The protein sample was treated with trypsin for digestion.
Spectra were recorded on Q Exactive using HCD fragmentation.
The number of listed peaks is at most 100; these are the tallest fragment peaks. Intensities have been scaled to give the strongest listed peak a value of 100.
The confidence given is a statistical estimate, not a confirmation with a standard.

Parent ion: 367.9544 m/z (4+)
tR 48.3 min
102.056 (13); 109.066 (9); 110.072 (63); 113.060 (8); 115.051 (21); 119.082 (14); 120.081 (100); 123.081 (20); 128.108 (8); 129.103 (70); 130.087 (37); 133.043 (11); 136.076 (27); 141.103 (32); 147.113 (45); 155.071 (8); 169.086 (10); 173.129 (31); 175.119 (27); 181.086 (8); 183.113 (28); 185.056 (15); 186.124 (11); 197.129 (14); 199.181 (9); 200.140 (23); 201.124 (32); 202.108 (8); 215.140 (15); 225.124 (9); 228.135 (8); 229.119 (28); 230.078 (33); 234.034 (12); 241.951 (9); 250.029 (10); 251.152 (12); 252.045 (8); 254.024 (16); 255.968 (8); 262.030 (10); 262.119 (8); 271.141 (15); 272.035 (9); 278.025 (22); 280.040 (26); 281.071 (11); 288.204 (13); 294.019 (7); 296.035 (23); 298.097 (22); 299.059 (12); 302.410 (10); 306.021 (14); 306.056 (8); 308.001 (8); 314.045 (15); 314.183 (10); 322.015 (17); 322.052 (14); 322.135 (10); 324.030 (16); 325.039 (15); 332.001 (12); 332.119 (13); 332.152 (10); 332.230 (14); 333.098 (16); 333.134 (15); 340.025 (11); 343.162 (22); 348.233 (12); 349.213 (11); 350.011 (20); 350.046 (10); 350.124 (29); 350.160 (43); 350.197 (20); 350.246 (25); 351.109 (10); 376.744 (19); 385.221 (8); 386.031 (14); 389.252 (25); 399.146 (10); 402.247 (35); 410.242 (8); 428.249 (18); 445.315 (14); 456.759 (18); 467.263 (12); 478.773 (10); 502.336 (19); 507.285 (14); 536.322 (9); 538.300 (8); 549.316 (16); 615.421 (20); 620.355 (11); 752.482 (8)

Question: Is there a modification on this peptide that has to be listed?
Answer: Yes, carbamidomethylation on C6 and a diglycine remnant of ubiquitin on K10.

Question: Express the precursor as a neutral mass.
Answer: Neutral mass: 1467.788 Da; formula: (m/z − 1.00728) × 4.

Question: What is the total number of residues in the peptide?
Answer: Peptide length = 11 residues.

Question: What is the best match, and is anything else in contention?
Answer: {"LDNLTC(cam)HLLK(gg)K": "almost certain, 99%"}

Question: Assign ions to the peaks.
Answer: immonium H = 110.072; y1-H2O+ = 129.103; y1-NH3+ = 130.087; immonium C(cam) = 133.043; y1+ = 147.113; a2+ = 201.124; b2+ = 229.119; b3+ = 343.162; y5++ = 376.744; y2+ = 389.252; y6++ = 456.759; y3+ = 502.336; y7++ = 507.285; y4+ = 615.421; y5+ = 752.482

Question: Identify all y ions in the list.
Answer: y1, y2, y3, y4, y5, y6 and y7.

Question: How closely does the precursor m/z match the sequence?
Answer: Computed m/z 367.9540, giving +1.2 ppm error.

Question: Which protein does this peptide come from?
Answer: Midasin (MDN1, Q9NU22), residues 3303 to 3313.

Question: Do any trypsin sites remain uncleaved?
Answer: Zero.